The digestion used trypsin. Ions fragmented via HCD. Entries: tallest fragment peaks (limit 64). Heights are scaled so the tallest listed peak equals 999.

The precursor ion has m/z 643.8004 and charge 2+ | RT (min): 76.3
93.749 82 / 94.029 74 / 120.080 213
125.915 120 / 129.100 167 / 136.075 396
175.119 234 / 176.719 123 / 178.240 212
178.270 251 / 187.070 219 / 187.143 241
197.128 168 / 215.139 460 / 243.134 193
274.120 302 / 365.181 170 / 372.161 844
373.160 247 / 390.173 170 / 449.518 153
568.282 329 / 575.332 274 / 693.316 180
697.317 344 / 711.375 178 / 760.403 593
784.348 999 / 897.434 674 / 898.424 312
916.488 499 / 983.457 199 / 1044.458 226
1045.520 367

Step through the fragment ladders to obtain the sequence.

The precursor m/z of 643.8004 at charge 2+ translates to a neutral mass of 1285.586 Da.

y ladder from the C-terminus, baseline water + proton = 19.018:
y1 175.119: +156.101 = R
y? 568.282: +393.163 = a gap, left open
y? 697.317: +129.035 = E
y? 784.348: +87.031 = S
y? 897.434: +113.086 = L/I
y? 1044.458: +147.024 = M(+15.99)
What remains between the final y ion and the whole peptide (MH+)? 242.14 = tentatively E + L/I, or K + N, order unknown

b fragments, read from the N-terminus, starting with one proton (1.007):
b2 243.134: +242.127 = tentatively E + L/I, or K + N, order unknown
b3 390.173: +147.039 = M(+15.99)
b? 983.457: +593.284 = a gap, left open
MH+ minus water minus the last b ion: 285.13 = tentatively E + R, order unknown

Across the two ladders, b 983.457 to the complement of y 568.282: 264.14 = a gap, left open
Across the two ladders, b 983.457 to the complement of y 175.119: 129.02 = E

These steps get as far as [242.127 Da]M[+15.9949]LSE[264.14 Da]ER, leaving the gaps open. Any L could be I.

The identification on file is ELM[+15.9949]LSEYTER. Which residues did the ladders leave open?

The gap of 242.127 is EL, calculated 242.127.
The gap of 264.14 is YT, calculated 264.111.
Peptide mass: 1285.586 Da (calculated).

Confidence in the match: 99%
Peak labels:
| m/z | ion |
|---|---|
| 136.08 | immonium Y |
| 175.12 | y1 |
| 215.14 | a2 |
| 243.13 | b2 |
| 372.16 | b3-18 |
| 390.17 | b3 |
| 568.28 | y4 |
| 697.32 | y5 |
| 784.35 | y6 |
| 897.43 | y7 |
| 983.46 | b8 |
| 1044.46 | y8 |